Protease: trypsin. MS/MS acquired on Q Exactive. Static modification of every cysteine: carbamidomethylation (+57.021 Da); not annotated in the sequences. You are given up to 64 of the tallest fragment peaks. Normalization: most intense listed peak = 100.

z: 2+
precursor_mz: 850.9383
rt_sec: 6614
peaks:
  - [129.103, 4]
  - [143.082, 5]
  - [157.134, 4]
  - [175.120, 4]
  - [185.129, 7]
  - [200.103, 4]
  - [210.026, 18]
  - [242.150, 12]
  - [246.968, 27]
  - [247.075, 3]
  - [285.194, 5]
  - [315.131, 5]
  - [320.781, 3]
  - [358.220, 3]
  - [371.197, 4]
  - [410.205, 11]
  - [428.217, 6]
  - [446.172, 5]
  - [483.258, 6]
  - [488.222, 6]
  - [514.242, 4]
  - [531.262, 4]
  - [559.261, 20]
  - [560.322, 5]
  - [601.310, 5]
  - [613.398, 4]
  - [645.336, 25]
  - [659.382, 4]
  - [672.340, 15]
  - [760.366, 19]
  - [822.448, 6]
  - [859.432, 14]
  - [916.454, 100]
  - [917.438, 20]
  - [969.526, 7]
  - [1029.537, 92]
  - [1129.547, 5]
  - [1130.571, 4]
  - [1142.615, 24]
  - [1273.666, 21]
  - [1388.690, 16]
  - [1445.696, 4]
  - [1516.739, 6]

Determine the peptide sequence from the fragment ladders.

The neutral mass is 1699.862 Da for the 2+ precursor at m/z 850.9383.

Series: y; read from: C-terminus; start: water plus a proton (19.018):
y1 175.120: +156.102 = R
y? 645.336: +470.216 = an unread stretch
y? 760.366: +115.030 = D
y? 859.432: +99.066 = V
y? 916.454: +57.022 = G
y? 1029.537: +113.083 = L/I
y? 1142.615: +113.078 = L/I
y? 1273.666: +131.051 = M
y? 1388.690: +115.024 = D
y? 1516.739: +128.049 = a gap that may be Q, or A + G (this step gives no order)
From the last y ion to the whole peptide (MH+): 184.13 = a gap that may be A + L/I (this step gives no order)

b fragments, read from the N-terminus, starting with one proton (1.007):
b2 185.129: +184.122 = a gap that may be A + L/I (this step gives no order)
b3 242.150: +57.021 = G
b? 428.217: +186.067 = a gap that may be W, or A + D, or E + G (this step gives no order)
b? 559.261: +131.044 = M
b? 672.340: +113.079 = L/I

Joining the ladders at b 242.150 and y 1388.690: 71.04 = A

Reading, N- to C-terminus: [184.122 Da]GADMLLGVD[470.216 Da]R (unresolved stretches are given as masses). Each L may be isoleucine.

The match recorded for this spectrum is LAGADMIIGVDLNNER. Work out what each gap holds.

- LA: calculated 184.121, observed 184.122
- LNNE: calculated 470.213, observed 470.216
Its calculated mass is 1699.856 Da, and the precursor gives 1699.862.

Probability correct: 0.99
Peaks accounted for: 157.134 (a2), 175.120 (y1), 185.129 (b2), 200.103 (int AGA), 242.150 (b3), 247.075 (int DM), 315.131 (int AGAD), 358.220 (int MII), 410.205 (b5-H2O), 428.217 (b5), 514.242 (y4-H2O), 531.262 (a6), 559.261 (b6), 645.336 (y5), 672.340 (b7), 760.366 (y6), 859.432 (y7), 916.454 (y8), 1029.537 (y9), 1142.615 (y10), 1273.666 (y11), 1388.690 (y12), 1516.739 (y14)